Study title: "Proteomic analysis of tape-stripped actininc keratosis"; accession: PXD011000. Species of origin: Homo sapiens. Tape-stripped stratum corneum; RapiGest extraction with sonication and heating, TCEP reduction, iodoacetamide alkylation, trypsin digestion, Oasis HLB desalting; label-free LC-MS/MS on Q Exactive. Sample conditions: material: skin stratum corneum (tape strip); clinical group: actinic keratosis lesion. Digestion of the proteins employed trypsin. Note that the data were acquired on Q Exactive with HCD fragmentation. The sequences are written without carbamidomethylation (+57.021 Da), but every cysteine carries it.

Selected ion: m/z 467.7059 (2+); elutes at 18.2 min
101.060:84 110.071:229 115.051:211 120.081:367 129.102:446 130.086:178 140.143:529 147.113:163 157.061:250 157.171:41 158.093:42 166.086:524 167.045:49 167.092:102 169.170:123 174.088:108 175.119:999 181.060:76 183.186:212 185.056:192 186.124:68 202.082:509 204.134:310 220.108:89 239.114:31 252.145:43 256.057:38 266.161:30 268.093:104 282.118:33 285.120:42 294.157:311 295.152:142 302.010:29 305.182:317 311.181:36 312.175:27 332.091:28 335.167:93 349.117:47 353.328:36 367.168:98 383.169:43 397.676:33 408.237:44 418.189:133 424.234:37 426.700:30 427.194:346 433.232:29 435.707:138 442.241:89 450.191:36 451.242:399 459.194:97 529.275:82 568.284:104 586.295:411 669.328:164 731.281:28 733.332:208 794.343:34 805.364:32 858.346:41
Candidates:
* SNM[+15.9949]GSHTGK (99%)
Modified residues: oxidation on M3; Formula: C35H59N13O15S; Calculated monoisotopic mass: 933.3974 Da; Precursor error: -0.2 ppm; Intensity explained: 43%; Protein match: Suprabasin (SBSN, Q6UWP8); Organism: Homo sapiens; Termini: one end was not made by the enzyme
Ion assignments: 147.11 y1, 204.13 y2, 305.18 y3, 442.24 y4, 529.28 y5, 586.30 y6, 733.33 y7, 367.17 y7^2, 202.08 b2, 349.12 b3, 731.28 b7, 129.10 y1-H2O, 130.09 y1-NH3, 186.12 y2-H2O, 424.23 y4-H2O, 568.28 y6-H2O, 669.33 y7-CH4SO, 335.17 y7-CH4SO^2, 185.06 b2-NH3, 285.12 b3-CH4SO, 332.09 b3-NH3, 174.09 a2, 435.71 prec-CH4SO^2, 459.19 prec-NH3^2, 282.12 internal GSH, 383.17 internal GSHT, 110.07 immonium H